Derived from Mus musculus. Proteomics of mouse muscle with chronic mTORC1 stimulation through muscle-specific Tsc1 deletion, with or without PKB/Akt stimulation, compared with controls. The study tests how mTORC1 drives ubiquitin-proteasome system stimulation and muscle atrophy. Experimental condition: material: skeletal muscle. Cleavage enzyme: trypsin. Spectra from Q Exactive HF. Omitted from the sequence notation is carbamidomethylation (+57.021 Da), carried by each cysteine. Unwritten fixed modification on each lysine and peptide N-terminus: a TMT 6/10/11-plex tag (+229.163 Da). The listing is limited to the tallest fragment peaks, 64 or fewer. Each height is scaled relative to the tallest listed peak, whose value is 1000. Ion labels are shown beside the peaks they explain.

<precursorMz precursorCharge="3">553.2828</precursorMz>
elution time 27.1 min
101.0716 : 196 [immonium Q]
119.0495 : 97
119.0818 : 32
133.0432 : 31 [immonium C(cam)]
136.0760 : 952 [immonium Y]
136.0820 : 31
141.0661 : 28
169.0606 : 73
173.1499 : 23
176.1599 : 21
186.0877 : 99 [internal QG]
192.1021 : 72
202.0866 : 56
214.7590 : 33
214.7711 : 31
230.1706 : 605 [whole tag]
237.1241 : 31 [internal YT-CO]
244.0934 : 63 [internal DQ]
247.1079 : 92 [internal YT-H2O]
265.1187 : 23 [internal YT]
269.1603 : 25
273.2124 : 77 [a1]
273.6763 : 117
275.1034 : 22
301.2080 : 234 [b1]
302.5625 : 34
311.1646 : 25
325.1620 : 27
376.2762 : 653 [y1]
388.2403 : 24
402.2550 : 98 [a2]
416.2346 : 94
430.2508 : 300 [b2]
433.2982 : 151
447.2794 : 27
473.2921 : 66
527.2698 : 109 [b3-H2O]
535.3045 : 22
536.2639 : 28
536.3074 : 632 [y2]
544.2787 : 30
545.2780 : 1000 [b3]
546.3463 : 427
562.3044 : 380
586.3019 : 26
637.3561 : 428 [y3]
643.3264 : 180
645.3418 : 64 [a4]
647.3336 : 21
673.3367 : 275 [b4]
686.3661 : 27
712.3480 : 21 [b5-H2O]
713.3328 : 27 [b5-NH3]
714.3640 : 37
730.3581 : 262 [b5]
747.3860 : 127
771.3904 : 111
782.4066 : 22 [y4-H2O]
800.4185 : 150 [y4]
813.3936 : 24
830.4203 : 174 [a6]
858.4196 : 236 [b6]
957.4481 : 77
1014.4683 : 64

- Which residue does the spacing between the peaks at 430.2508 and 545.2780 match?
  gap=115.0272; residue=aspartate (D); residue mass=115.0269

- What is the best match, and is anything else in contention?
    AEDQGQYTCK - 0.99

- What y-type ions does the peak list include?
  y1, y2, y3 and y4.

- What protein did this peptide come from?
  Titin (Ttn, A2ASS6), residues 9696 to 9705.